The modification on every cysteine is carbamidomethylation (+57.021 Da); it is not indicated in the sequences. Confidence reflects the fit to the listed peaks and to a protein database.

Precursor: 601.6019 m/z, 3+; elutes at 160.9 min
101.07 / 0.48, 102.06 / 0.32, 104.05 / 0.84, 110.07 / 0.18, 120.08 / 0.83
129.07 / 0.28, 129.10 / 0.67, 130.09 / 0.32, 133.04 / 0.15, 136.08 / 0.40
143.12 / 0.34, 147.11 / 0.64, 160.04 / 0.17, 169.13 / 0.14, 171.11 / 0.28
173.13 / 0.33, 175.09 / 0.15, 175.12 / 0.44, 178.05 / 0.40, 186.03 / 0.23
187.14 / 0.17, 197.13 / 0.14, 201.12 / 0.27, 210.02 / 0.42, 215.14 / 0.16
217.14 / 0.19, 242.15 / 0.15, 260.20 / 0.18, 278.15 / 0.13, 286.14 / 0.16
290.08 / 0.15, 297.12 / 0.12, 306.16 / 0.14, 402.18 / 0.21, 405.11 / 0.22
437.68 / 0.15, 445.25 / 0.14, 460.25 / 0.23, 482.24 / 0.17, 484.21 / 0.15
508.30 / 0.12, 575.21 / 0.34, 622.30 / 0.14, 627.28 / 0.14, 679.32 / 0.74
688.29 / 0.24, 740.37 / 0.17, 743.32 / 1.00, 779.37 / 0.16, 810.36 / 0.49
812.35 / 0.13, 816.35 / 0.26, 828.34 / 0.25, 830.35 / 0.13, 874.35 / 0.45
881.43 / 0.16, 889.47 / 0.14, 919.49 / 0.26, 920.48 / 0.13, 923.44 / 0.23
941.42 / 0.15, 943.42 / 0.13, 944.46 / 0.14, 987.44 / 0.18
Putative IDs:
- VADECIQIMGGM(+15.99)GFMK - 0.98
Mods: oxidation on M12; Error: -1.8 ppm; Share of listed intensity explained: 57%; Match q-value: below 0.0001
Identified fragments: 743.32 -> y7 | 104.05 -> M immonium | 120.08 -> F immonium | 679.32 -> y7-CH4SO | 129.10 -> y1-H2O | 147.11 -> y1 | 810.36 -> y8-CH4SO | 101.07 -> Q immonium | 874.35 -> y8 | 575.21 -> b5 | 143.12 -> a2 | 102.06 -> E immonium | 130.09 -> y1-NH3 | 171.11 -> b2 | 816.35 -> b7 | 688.29 -> b6 | 923.44 -> y9-CH4SO | 405.11 -> internal DEC | 402.18 -> internal CIQ | 987.44 -> y9 | 482.24 -> y4 | 286.14 -> b3 | 133.04 -> C(cam) immonium | 437.68 -> y8++ | 622.30 -> y6-CH4SO | 278.15 -> y2

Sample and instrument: Species listed for the study: Homo sapiens and Mus musculus. The proteins were cleaved with trypsin. Instrument for these spectra: Q Exactive.